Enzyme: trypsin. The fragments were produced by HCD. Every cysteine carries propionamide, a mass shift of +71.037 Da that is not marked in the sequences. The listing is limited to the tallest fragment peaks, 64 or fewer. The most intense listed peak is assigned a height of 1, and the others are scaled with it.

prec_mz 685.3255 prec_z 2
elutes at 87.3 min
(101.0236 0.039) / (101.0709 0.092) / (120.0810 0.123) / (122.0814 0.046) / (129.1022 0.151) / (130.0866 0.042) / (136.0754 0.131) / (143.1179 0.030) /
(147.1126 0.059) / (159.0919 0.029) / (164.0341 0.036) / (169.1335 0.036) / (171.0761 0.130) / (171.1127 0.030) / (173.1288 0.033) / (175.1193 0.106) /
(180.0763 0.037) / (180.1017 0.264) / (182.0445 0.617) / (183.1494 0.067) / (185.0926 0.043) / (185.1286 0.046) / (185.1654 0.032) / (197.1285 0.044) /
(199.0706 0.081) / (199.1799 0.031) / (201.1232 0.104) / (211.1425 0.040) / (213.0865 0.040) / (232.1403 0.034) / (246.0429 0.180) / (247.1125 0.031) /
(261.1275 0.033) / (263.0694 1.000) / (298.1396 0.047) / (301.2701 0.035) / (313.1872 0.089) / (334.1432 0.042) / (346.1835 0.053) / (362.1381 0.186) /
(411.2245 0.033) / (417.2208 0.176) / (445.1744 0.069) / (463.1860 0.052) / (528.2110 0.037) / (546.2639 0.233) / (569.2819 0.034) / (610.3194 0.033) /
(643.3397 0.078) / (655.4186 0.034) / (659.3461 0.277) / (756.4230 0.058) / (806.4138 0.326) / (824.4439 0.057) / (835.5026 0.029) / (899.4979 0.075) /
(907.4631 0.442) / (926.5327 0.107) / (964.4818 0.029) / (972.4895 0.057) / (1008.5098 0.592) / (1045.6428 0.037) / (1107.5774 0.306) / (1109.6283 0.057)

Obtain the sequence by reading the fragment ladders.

Converting the precursor at m/z 685.3255 (2+) to neutral mass gives 1368.636 Da.

y series, reading in from the C-terminus, initial value water plus a proton (19.018):
y1 175.1193: +156.1015 = R
y2 232.1403: +57.0210 = G
y3 346.1835: +114.0432 = N
y4 417.2208: +71.0373 = A
y5 546.2639: +129.0431 = E
y6 659.3461: +113.0822 = L/I
y7 806.4138: +147.0677 = F
y8 907.4631: +101.0493 = T
y9 1008.5098: +101.0467 = T
y10 1107.5774: +99.0676 = V
Going from the last y ion to the whole peptide (MH+): 262.07 = a gap that could be D + M(+15.99), or M + M

b-ion series, N-terminus onward, starting at 1.007 (a proton):
b2 263.0694: +262.0621 = a gap that could be D + M(+15.99), or M + M
b3 362.1381: +99.0687 = V
b4 463.1860: +101.0479 = T

Result: [262.0621]VTTFLEANGR, incomplete where a mass is shown. L is written for L/I.

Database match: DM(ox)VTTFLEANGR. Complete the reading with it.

Gap 262.0621 -> DM(ox) (262.062)
Its calculated mass is 1368.634 Da, and the precursor gives 1368.636.

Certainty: 99%
Assigned peaks: y1 175.1193, y2 232.1403, y3 346.1835, y4 417.2208, y5 546.2639, y6 659.3461, y7 806.4138, y8 907.4631, y9 1008.5098, y10 1107.5774, b2 263.0694, b3 362.1381, b4 463.1860, b2-64 199.0706, b3-64 298.1396, b4-18 445.1744, a3 334.1432, int(VT-28) 173.1288, int(VT) 201.1232, int(M(ox)V) 247.1125, imm F 120.0810